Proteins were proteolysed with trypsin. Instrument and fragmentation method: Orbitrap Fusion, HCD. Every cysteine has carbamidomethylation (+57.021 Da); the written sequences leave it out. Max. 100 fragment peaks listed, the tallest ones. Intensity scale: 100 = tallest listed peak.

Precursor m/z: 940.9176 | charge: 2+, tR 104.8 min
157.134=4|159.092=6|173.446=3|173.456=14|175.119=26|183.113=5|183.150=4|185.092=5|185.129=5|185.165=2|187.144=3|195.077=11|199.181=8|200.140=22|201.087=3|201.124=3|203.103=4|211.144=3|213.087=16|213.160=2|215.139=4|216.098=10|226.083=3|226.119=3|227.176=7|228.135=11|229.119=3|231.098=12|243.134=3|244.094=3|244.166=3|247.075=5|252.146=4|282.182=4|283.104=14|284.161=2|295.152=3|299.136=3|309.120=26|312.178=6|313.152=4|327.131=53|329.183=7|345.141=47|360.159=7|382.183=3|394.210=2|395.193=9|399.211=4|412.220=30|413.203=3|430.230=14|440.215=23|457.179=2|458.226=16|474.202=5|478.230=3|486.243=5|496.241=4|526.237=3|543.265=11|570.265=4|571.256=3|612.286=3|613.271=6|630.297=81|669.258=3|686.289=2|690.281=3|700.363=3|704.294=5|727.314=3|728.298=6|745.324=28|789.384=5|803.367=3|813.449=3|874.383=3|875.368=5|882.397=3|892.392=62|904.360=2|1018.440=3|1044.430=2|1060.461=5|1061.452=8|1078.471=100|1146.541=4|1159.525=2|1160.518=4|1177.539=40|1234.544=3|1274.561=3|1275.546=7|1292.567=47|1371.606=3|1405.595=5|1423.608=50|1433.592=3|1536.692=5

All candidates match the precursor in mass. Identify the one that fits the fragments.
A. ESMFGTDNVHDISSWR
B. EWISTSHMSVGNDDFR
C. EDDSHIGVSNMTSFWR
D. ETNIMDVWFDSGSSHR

D, namely ETNIMDVWFDSGSSHR.

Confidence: secure
Fragment assignments: y(1) at 175.119, y(2) at 312.178, y(3) at 399.211, y(4) at 486.243, y(5) at 543.265, y(6) at 630.297, y(7) at 745.324, y(8) at 892.392, y(9) at 1078.471, y(10) at 1177.539, y(11) at 1292.567, y(12) at 1423.608, y(13) at 1536.692, b(2) at 231.098, b(3) at 345.141, b(4) at 458.226, b(6) at 704.294, b(7) at 803.367, y(2)-NH3 at 295.152, y(3)-NH3 at 382.183, y(5)-NH3 at 526.237, y(6)-H2O at 612.286, y(6)-NH3 at 613.271, y(7)-H2O at 727.314, y(7)-NH3 at 728.298, y(8)-H2O at 874.383, y(8)-NH3 at 875.368, y(9)-H2O at 1060.461, y(9)-NH3 at 1061.452, y(10)-H2O at 1159.525, y(10)-NH3 at 1160.518, y(11)-H2O at 1274.561, y(11)-NH3 at 1275.546, y(12)-H2O at 1405.595, b(2)-H2O at 213.087, b(3)-H2O at 327.131, b(4)-H2O at 440.215, b(5)-H2O at 571.256, b(6)-H2O at 686.289, a(2) at 203.103, a(4) at 430.230, internal NI-CO at 200.140, internal TN at 216.098, internal NI at 228.135, internal MD at 247.075, internal TNI at 329.183, internal IMD at 360.159, internal NIMD at 474.202, imm. W at 159.092